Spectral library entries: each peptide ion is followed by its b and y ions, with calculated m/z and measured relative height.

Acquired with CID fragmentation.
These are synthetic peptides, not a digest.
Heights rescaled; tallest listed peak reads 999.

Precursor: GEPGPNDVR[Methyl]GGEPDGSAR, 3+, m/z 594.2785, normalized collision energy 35
557.784 143 y_11²⁺
720.845 71 y_14²⁺
797.882 999 y_16²⁺

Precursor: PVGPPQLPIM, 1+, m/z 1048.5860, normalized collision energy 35
351.203 20 b_4
448.255 40 b_5
473.279 20 y_4
576.314 160 b_6
689.398 999 b_7
698.391 40 y_6
786.451 30 b_8
795.443 579 y_7
852.465 430 y_8
899.535 270 b_9
951.533 20 y_9

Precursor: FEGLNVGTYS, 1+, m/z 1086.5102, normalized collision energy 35
334.140 11 b_3
526.251 79 y_5
561.267 79 b_5
640.294 157 y_6
660.335 471 b_6
717.357 67 b_7
753.378 34 y_7
810.399 67 y_8
818.404 180 b_8
939.442 11 y_9
981.468 999 b_9

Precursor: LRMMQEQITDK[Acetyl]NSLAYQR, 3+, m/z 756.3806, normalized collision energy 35
269.143 10 y_4²⁺
270.192 40 b_2
303.178 240 y_2
325.685 20 y_5²⁺
330.670 10 b_5²⁺
369.201 50 y_6²⁺
395.191 40 b_6²⁺
401.233 20 b_3
426.222 50 y_7²⁺
459.220 120 b_7²⁺
466.241 899 y_3
511.275 140 y_8²⁺
515.762 210 b_8²⁺
532.273 50 b_4
537.278 969 y_4
566.286 180 b_9²⁺
568.788 150 y_9²⁺
619.312 290 y_10²⁺
623.800 150 b_10²⁺
650.362 569 y_5
660.332 160 b_5
675.854 70 y_11²⁺
708.852 579 b_11²⁺
737.394 539 y_6
765.874 110 b_12²⁺
789.375 110 b_6
804.405 80 y_13²⁺
809.390 509 b_13²⁺
851.437 559 y_7
865.932 679 b_14²⁺
868.434 30 y_14²⁺
901.450 999 b_15²⁺
917.433 290 b_7
933.954 50 y_15²⁺
982.982 579 b_16²⁺
999.475 50 y_16²⁺
1021.543 140 y_8
1030.517 380 b_8
1047.011 519 b_17²⁺
1077.525 20 y_17²⁺
1131.565 100 b_9
1136.569 190 y_9
1237.617 300 y_10
1246.592 110 b_10
1350.701 20 y_11
1416.697 40 b_11

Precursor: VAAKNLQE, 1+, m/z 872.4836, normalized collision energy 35
370.245 80 b_4
484.288 330 b_5
503.246 50 y_4
597.372 869 b_6
631.341 290 y_5
702.378 589 y_6
725.430 999 b_7
773.415 40 y_7

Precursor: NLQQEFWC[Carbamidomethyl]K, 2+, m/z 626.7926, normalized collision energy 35
228.134 180 b_2
307.143 350 y_2
356.193 250 b_3
484.251 120 b_4
493.223 649 y_3
513.229 519 y_7²⁺
569.771 210 y_8²⁺
613.294 260 b_5
640.291 500 y_4
760.362 270 b_6
769.334 470 y_5
897.392 929 y_6
946.442 210 b_7
1025.451 999 y_7
1106.472 200 b_8

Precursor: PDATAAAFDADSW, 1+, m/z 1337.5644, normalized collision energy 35
385.172 20 b_4
456.209 60 b_5
527.246 130 b_6
593.220 10 y_5
598.283 220 b_7
740.289 60 y_6
745.352 220 b_8
811.326 110 y_7
860.378 519 b_9
882.363 120 y_8
931.416 250 b_10
953.400 70 y_9
1046.443 999 b_11
1054.448 50 y_10
1125.485 80 y_11
1133.475 599 b_12

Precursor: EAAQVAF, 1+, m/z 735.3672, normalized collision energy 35
272.124 50 b_3
400.183 120 b_4
464.250 110 y_4
499.251 719 b_5
535.287 70 y_5
570.288 999 b_6

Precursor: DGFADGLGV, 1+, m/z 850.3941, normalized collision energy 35
320.124 20 b_3
345.213 10 y_4
391.161 30 b_4
460.240 90 y_5
506.188 110 b_5
531.277 80 y_6
563.210 50 b_6
676.294 999 b_7
678.346 30 y_7
733.315 360 b_8
735.367 20 y_8

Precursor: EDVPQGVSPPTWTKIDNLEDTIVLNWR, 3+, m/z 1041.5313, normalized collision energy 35
475.241 46 y_3
588.325 93 y_4
687.394 163 y_5
725.346 93 b_7
800.478 70 y_6
812.378 70 b_8
864.968 23 y_14²⁺
901.525 70 y_7
915.491 46 y_15²⁺
932.957 46 b_17²⁺
989.499 46 b_18²⁺
1006.484 46 b_10
1008.531 46 y_16²⁺
1016.552 93 y_8
1107.532 46 b_11
1111.534 46 b_20²⁺
1145.595 93 y_9
1156.108 581 y_19²⁺
1199.624 999 y_20²⁺
1218.600 70 b_22²⁺
1249.158 93 y_21²⁺
1258.679 23 y_10
1268.134 46 b_23²⁺
1277.669 232 y_22²⁺
1324.676 23 b_24²⁺
1341.698 46 y_23²⁺
1372.722 46 y_11
1381.698 23 b_25²⁺
1390.224 302 y_24²⁺

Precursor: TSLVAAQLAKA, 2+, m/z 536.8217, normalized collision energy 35
189.087 20 b_2
218.150 150 y_2
289.187 50 y_3
302.171 50 b_3
386.240 10 y_8²⁺
401.239 140 b_4
402.271 70 y_4
442.782 50 y_9²⁺
472.277 90 b_5
486.298 50 y_10²⁺
492.298 999 b_10²⁺
530.330 30 y_5
543.314 160 b_6
601.367 120 y_6
671.372 100 b_7
672.404 270 y_7
771.472 130 y_8
784.456 80 b_8
855.493 559 b_9
884.556 70 y_9
983.588 20 b_10